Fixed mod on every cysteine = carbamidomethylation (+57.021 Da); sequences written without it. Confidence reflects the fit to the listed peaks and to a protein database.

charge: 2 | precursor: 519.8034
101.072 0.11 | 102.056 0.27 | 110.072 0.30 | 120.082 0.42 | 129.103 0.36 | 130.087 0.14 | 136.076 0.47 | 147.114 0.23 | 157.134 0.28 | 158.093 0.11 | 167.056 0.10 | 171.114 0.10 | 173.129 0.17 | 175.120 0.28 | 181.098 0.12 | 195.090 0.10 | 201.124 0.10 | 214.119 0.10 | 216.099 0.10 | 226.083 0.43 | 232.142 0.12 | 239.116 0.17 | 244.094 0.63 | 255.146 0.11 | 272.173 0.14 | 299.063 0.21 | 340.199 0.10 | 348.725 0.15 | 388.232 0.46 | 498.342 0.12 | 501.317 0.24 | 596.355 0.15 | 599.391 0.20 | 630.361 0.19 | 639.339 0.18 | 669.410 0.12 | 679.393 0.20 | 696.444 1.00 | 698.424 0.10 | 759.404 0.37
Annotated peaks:
a1 102.056
y1-17 158.093
y1 175.120
a2 216.099
b2-18 226.083
b2 244.094
y2-17 255.146
y2 272.173
y6^2 348.725
y4 498.342
y5 599.391
y6 696.444
Sequence: ENVPTLLPR (high)
Matched intensity: 38% | Bonds covered: 6 of 8 | Protein: Uncharacterized protein (CAALFM_C105210CA, A0A1D8PDG9) | Position in protein: 88-96 | Observed mass: 1037.592 Da | Order not shown by the fragments: E1-N2

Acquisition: This sample is of Candida albicans origin. Experimental condition: material: isolated mitochondria; extract: FASP trypsin digest. The digest was prepared with trypsin. The instrument was LTQ Orbitrap Elite, and the fragmentation method was HCD.